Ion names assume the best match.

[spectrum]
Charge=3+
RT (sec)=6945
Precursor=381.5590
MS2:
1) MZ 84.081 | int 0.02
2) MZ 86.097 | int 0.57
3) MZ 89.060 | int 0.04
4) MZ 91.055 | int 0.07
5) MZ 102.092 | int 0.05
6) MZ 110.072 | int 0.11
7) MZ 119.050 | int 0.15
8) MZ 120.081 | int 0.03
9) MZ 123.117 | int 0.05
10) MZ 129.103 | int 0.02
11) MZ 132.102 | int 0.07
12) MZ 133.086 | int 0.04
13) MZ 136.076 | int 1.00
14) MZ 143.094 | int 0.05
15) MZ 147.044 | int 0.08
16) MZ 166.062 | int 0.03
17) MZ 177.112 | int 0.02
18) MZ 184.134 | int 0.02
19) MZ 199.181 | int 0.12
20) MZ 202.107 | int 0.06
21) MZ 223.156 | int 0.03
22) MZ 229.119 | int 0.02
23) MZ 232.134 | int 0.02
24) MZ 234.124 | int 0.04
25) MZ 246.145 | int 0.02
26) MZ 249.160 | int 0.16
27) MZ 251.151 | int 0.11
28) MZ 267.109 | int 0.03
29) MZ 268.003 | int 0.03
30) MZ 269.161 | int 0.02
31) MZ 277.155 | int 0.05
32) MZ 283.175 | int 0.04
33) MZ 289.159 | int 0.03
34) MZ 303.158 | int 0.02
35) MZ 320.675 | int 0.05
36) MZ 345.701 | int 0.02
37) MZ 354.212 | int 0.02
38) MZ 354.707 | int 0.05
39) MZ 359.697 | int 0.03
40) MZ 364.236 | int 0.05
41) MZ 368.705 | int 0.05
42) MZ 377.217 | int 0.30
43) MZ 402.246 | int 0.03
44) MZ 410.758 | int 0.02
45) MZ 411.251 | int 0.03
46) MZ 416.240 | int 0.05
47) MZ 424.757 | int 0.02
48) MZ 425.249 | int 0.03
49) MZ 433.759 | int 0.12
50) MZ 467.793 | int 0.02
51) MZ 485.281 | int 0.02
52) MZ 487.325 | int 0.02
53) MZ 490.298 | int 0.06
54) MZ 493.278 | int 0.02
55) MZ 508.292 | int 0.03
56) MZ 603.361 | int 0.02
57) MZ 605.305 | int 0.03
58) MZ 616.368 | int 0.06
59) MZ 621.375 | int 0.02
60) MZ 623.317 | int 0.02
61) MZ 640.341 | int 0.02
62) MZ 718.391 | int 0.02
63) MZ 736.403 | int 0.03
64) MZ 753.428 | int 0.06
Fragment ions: imm. K-NH3 84.081, imm. L/I 86.097, imm. H 110.072, y1 132.102, imm. Y 136.076, internal LH-CO 223.156, y2-NH3 229.119, y2 246.145, a2 249.160, internal LH 251.151, internal HE 267.109, b2 277.155, internal LLH 364.236, y6-NH3^2 368.705, y6^2 377.217, y7-H2O^2 424.757, y7-NH3^2 425.249, y7^2 433.759, y4 487.325, y8^2 490.298, internal LLHE 493.278, internal LHEK 508.292, y5 616.368, y6-NH3 736.403, y6 753.428
Candidate: YLLHEKLNL
Estimated probability: 0.90
Runners-up: YLLIFLITM[+15.9949] (confidence 0.05)
Different peptides fit this precursor.
Mods: none
Formula: C54H87N13O14
Monoisotopic mass: 1141.6495 Da
Precursor mass error: +4.9 ppm
Share of listed intensity explained: 67%
Bond coverage: 7 of 8
Neutral mass: 1141.655 Da
Order not fixed by the main ion series: K6-L7

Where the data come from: The origin of the sample is Homo sapiens. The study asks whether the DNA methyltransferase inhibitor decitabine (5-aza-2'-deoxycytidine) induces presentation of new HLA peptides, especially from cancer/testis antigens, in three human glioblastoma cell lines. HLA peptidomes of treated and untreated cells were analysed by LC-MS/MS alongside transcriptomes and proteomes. The sample: material: glioblastoma cell line cells. Fragmentation type: HCD.